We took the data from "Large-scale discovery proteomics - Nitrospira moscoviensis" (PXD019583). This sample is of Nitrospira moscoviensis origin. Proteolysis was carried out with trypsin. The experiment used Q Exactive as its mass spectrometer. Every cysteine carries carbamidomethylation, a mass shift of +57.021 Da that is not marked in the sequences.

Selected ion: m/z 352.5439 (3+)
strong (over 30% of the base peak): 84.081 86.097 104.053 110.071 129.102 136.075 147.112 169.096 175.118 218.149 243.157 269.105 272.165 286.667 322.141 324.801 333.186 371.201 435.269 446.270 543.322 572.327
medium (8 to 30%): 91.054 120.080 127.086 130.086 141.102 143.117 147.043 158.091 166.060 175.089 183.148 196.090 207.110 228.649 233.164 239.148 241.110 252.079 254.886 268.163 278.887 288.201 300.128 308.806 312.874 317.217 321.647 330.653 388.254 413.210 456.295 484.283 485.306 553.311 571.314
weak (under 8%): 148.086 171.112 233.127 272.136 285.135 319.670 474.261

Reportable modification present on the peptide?
No modifications to list.

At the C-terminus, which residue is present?
K, lysine.

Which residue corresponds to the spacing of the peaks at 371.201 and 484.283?
For a gap of 113.082, the match is leucine or isoleucine (L/I), with residue mass 113.084.

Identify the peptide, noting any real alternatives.
  VRDLSPAVAK - 99%

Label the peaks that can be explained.
84.081  imm K-NH3
86.097  imm L/I
120.080  b2-NH3 2+
129.102  y1-H2O
130.086  y1-NH3
147.112  y1
218.149  y2
239.148  b2-NH3
243.157  y5 2+
268.163  int. PAV
317.217  y3
371.201  b3
388.254  y4
484.283  b4
485.306  y5
543.322  a5
553.311  b5-H2O
571.314  b5